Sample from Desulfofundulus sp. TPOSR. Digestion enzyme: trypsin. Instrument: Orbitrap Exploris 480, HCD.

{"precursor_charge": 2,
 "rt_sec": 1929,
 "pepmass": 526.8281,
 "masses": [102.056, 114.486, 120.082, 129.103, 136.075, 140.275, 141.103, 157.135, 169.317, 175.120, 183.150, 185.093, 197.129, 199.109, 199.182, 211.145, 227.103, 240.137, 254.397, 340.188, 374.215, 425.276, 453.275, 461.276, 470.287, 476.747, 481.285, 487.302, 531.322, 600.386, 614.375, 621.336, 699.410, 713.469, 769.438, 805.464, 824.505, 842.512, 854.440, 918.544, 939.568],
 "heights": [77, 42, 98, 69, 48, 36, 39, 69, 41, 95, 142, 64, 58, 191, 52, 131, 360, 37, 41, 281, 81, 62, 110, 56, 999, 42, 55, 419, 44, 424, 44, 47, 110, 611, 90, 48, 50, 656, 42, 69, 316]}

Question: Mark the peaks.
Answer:
| m/z | ion |
|---|---|
| 175.120 | y1+ +R |
| 374.215 | y3+ +QA |
| 487.302 | y4+ +L |
| 600.386 | y5+ +L |
| 713.469 | y6+ +L |
| 842.512 | y7+ +E |
| 939.568 | y8+ +P |
| 470.287 | y8++ |
| 211.145 | b2+ +LP |
| 340.188 | b3+ +E |
| 453.275 | b4+ +L |
| 824.505 | y7-H2O+ |
| 183.150 | a2+ |
| 425.276 | a4+ |
| 199.109 | int. PE-CO |
| 227.103 | int. PE |
| 102.056 | immonium E |

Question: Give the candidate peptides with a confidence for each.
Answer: LPELLLQAR
Confidence: 99%
Could also be: none in contention

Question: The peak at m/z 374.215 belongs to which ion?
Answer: Peak m/z 374.215 -> y3+: the last 3 residues (QAR), charge 1+.